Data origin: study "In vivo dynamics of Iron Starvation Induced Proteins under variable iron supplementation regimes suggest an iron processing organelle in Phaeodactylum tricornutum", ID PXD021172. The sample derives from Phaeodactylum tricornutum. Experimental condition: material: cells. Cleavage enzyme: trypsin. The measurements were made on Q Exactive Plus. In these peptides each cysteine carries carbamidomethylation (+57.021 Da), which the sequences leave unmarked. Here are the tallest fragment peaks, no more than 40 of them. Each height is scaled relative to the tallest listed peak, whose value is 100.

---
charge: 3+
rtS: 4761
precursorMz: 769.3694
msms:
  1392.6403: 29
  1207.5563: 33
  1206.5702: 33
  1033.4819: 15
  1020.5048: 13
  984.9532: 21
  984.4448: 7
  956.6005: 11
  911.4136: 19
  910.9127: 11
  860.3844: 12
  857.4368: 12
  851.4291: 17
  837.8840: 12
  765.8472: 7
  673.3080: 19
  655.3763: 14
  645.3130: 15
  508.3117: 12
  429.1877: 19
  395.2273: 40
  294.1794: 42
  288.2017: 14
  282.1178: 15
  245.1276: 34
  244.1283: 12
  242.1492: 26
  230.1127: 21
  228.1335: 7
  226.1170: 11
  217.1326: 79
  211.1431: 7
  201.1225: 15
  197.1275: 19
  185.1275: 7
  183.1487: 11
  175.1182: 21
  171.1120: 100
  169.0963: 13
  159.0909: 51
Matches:
- GLAPFFSGHWGEYSDFLTFK (0.99)
Formula: C113H148N24O29
Calculated monoisotopic mass: 2305.0844 Da
Bond coverage: 12 of 19
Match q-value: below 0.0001
Species: Phaeodactylum tricornutum
Measured neutral mass: 2305.086 Da
Residues the ladder does not order: G1-L2, F6-H9, G11-E12, S14-D15, F19-K20
Peaks accounted for: 159.0909: W immonium; 169.0963: internal AP; 171.1120: b2; 185.1275: internal LA; 217.1326: internal PF-CO; 242.1492: b3; 245.1276: internal PF; 282.1178: internal SGH; 294.1794: y2; 395.2273: y3; 429.1877: internal FSGH; 508.3117: y4; 655.3763: y5; 673.3080: internal PFFSGH; 857.4368: y7; 910.9127: y15++; 911.4136: y15++ isotope; 984.4448: y16++; 1020.5048: y8; 1206.5702: y10; 1392.6403: y11